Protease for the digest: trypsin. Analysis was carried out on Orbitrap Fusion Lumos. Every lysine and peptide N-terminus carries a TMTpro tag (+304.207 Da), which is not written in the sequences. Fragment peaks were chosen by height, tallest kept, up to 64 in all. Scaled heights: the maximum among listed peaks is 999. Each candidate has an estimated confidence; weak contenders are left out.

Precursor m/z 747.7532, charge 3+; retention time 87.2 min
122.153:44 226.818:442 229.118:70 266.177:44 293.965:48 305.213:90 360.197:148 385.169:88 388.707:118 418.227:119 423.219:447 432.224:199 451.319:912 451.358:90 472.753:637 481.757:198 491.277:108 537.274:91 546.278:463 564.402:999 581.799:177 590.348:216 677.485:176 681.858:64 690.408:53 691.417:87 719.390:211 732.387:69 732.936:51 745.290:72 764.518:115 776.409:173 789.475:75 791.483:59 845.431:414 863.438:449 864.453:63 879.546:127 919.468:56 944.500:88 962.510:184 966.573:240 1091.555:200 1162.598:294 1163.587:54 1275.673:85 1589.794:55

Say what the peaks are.
451.32 is y1; 564.40 is y2; 677.49 is y3; 764.52 is y4; 879.55 is y5; 966.57 is y6; 491.28 is b2; 590.35 is b3; 719.39 is b4; 776.41 is b5; 863.44 is b6; 962.51 is b7; 1091.56 is b8; 1162.60 is b9; 1275.67 is b10; 845.43 is b6-H2O; 944.50 is b7-H2O; 229.12 is internal VQ[Deamidated]; 305.21 is cleaved tag

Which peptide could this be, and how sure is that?
ADVQ[Deamidated]GSVEAISDSLLK, probability 99%

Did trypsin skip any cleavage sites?
Zero.

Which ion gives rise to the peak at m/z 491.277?
The ion at m/z 491.277 is b2, corresponding to the first 2 residues (AD), charge 1+.

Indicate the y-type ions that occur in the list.
y1, y2, y3, y4, y5 and y6.